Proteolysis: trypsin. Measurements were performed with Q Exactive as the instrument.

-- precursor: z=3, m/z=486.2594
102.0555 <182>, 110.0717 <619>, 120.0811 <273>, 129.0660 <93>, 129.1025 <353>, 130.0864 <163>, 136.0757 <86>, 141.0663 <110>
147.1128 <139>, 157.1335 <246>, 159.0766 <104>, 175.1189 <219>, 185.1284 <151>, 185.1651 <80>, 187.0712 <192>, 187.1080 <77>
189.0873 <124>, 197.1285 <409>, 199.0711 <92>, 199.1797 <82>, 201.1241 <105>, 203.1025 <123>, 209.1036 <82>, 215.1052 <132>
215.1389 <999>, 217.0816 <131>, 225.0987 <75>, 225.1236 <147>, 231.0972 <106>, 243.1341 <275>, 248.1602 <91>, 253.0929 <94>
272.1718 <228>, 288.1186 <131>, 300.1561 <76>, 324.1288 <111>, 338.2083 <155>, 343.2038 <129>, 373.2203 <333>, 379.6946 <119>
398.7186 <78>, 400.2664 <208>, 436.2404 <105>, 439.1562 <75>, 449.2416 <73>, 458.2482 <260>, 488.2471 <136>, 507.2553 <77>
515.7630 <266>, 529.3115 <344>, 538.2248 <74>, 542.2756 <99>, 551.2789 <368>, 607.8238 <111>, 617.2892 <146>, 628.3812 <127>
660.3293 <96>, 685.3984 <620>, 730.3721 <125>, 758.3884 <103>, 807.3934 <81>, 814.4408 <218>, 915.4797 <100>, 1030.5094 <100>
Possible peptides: {"ELLADTEGVEKPR": "very high, 99%"}
Modified residues: none
Elemental formula: C62H105N17O23
Monoisotopic mass: 1455.7569 Da
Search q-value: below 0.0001
Order not shown by the fragments: E1-L2
Interpreted peaks:
a1 102.0555
internal LA-CO 157.1335
internal AD-CO 159.0766
y1 175.1189
internal LA 185.1284
internal AD 187.0712
internal DT-CO 189.0873
internal DT-H2O 199.0711
internal TE-CO 203.1025
a2 215.1389
internal DT 217.0816
b2-H2O 225.1236
internal TE 231.0972
b2 243.1341
y2 272.1718
internal ADT 288.1186
internal LAD 300.1561
b3-H2O 338.2083
y6(2+) 343.2038
y7-H2O(2+) 398.7186
y3 400.2664
y8-H2O(2+) 449.2416
y8(2+) 458.2482
y9-NH3(2+) 507.2553
y9(2+) 515.7630
y4 529.3115
b5 542.2756
y10(2+) 551.2789
y11(2+) 607.8238
y5 628.3812
y6 685.3984
y7 814.4408
y8 915.4797
y9 1030.5094